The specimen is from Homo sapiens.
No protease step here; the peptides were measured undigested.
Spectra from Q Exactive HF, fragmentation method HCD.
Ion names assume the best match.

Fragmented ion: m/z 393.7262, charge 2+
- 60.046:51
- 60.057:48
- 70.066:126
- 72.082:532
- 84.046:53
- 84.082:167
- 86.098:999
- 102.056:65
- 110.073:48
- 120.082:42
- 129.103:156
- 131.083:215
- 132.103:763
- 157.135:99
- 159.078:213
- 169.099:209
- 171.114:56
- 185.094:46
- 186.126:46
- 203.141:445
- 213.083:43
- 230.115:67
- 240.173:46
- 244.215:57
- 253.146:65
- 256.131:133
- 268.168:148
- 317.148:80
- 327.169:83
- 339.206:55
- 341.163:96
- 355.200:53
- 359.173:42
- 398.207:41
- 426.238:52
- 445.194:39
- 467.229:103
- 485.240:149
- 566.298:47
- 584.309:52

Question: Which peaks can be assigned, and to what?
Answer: 132.103 is y1 +L, 203.141 is y2 +A, 159.078 is b2 +SA, 230.115 is b3 +A, 317.148 is b4 +S, 485.240 is b6 +PA, 584.309 is b7 +V, 467.229 is b6-H2O, 566.298 is b7-H2O, 60.046 is a1, 131.083 is a2, 169.099 is int(PA), 171.114 is int(AV), 185.094 is int(SP), 256.131 is int(ASP), 268.168 is int(PAV), 327.169 is int(AASP), 339.206 is int(PAVA), 355.200 is int(SPAV), 70.066 is P immonium, 72.082 is V immonium, 86.098 is L/I immonium

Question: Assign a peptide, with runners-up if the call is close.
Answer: SAASPAVAL
Conf.: strong, 95%

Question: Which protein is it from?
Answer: Ligand of Numb protein X 2 (LNX2, Q8N448), residues 542 to 550.